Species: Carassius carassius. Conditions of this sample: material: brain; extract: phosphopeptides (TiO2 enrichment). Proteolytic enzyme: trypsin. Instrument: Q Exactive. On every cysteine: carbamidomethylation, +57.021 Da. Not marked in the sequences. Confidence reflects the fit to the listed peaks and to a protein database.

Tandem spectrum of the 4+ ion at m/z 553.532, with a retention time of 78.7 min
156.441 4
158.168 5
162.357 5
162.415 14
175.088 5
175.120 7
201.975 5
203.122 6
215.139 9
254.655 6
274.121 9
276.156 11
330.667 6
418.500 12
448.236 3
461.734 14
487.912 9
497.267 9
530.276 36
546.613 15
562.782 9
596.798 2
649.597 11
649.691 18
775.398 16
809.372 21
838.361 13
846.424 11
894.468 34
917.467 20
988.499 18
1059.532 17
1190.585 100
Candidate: DGHKELELVMAAAAAQGKDEK (prob. 0.90)
Modified residues: none
Molecular formula: C93H155N27O33S
Calculated monoisotopic mass: 2210.1001 Da
Matched intensity: 56%
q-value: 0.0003
Source protein: Neurosecretory protein VGF (vgf, A0A6P6PP39)
Location: 123-143
Observed mass: 2210.099 Da
Residues the ladder does not order: D1-E7, A15-D19, E20-K21
Assignments:
156.441 4 unassigned
158.168 5 unassigned
162.357 5 unassigned
162.415 14 unassigned
175.088 5 unassigned
175.120 7 unassigned
201.975 5 unassigned
203.122 6 unassigned
215.139 9 unassigned
254.655 6 unassigned
274.121 9 MAA internal
276.156 11 y2
330.667 6 unassigned
418.500 12 unassigned
448.236 3 unassigned
461.734 14 b8^2
487.912 9 unassigned
497.267 9 unassigned
530.276 36 y11^2
546.613 15 unassigned
562.782 9 unassigned
596.798 2 unassigned
649.597 11 unassigned
649.691 18 unassigned
775.398 16 y7
809.372 21 b7
838.361 13 unassigned
846.424 11 y8
894.468 34 unassigned
917.467 20 y9
988.499 18 y10
1059.532 17 y11
1190.585 100 y12